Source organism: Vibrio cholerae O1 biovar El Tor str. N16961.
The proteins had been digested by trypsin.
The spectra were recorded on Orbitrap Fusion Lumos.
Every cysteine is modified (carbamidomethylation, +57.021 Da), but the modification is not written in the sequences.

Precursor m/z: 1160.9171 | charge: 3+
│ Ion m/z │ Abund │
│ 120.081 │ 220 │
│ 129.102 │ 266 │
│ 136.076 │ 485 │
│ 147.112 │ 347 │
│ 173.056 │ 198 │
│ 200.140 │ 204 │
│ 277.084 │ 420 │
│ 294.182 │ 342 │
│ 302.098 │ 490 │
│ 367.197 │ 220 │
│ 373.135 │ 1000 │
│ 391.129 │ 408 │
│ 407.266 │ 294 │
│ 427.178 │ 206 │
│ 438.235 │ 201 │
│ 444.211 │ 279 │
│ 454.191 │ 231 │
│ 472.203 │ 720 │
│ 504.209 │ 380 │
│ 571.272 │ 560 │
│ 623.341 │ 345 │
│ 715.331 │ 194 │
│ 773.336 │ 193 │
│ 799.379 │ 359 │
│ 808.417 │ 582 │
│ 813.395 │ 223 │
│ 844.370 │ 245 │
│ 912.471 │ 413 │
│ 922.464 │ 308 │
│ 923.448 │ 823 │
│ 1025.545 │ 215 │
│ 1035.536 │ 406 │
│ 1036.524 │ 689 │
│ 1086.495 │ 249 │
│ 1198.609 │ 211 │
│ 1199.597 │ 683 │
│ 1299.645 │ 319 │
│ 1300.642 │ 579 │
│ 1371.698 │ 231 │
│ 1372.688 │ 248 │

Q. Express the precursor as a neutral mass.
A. Computed: 3479.729 Da. Method: (m/z − 1.00728) × 3.

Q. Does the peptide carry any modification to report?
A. None to report.

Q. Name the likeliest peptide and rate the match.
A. DGEAVVLDIIAKDGDDIEELATYINGQTDLFK [secure]

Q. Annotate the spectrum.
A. 120.081 = Imm-F | 129.102 = y1-H2O | 136.076 = Imm-Y | 147.112 = y1 | 173.056 = b2 | 200.140 = int. AK | 294.182 = y2 | 302.098 = b3 | 367.197 = y6-H2O 2+ | 373.135 = b4 | 407.266 = y3 | 444.211 = a5 | 454.191 = b5-H2O | 472.203 = b5 | 571.272 = b6 | 623.341 = y5 | 799.379 = b8 | 808.417 = y7 | 912.471 = b9 | 922.464 = y8 | 1025.545 = b10 | 1035.536 = y9 | 1198.609 = y10 | 1299.645 = y11

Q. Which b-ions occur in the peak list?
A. b2, b3, b4, b5, b6, b8, b9 and b10.

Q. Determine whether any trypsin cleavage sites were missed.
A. No cut occurred after K12, so the count is 1.

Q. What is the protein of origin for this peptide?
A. Flagellin A (flaA, P0C6C3), residues 203 to 234.